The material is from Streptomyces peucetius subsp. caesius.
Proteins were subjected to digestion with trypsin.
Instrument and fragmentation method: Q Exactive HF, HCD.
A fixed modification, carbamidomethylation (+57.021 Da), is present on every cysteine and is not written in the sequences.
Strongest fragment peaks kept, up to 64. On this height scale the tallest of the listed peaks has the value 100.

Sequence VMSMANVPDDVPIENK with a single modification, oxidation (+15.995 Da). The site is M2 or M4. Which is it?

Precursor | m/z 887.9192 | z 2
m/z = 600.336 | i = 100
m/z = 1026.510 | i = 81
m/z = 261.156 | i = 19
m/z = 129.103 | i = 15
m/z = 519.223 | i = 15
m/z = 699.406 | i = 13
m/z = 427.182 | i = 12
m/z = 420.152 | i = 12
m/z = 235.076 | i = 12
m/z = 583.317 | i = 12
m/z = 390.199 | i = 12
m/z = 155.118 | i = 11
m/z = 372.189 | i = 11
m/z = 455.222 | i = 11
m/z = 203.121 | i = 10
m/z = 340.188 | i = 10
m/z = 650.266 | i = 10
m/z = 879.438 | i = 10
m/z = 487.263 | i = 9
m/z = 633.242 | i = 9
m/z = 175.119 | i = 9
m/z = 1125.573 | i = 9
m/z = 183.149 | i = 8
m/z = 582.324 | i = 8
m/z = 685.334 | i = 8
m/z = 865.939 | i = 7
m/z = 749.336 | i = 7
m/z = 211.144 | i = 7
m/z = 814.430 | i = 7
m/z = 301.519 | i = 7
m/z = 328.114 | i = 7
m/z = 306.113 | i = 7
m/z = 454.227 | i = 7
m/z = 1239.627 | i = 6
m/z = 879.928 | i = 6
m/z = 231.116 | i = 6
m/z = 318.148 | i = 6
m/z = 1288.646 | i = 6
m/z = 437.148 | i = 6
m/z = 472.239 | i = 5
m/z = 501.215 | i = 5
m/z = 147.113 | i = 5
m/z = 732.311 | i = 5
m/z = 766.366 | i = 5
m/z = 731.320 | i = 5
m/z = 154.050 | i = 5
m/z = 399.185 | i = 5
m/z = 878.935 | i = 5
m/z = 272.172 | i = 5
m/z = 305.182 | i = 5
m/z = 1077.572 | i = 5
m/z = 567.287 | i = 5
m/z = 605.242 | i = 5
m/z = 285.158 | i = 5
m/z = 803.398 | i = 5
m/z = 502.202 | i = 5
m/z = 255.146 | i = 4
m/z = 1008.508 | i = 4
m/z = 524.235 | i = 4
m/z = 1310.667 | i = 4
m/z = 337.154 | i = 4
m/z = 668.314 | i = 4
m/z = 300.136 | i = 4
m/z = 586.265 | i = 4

The evidence from b2 at 231.116 and b3 at 318.148 fits M4 and not M2. The site of modification is M4; the peptide is VMSM[Oxidation]ANVPDDVPIENK.

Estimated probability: 0.99
Peak labels:
  147.113 y1
  261.156 y2
  390.199 y3
  600.336 y5
  699.406 y6
  814.430 y7
  1026.510 y9
  1125.573 y10
  1239.627 y11
  1310.667 y12
  231.116 b2
  318.148 b3
  650.266 b6
  749.336 b7
  129.103 y1-H2O
  372.189 y3-H2O
  582.324 y5-H2O
  1008.508 y9-H2O
  300.136 b3-H2O
  586.265 b6-CH4SO
  633.242 b6-NH3
  685.334 b7-CH4SO
  731.320 b7-H2O
  732.311 b7-NH3
  203.121 a2
  183.149 int. PI-CO
  211.144 int. PI
  235.076 int. SM[Oxidation]
  285.158 int. ANV
  306.113 int. SM[Oxidation]A
  328.114 int. PDD
  340.188 int. PIE
  420.152 int. SM[Oxidation]AN
  427.182 int. VPDD
  454.227 int. PIEN
  524.235 int. PDDVP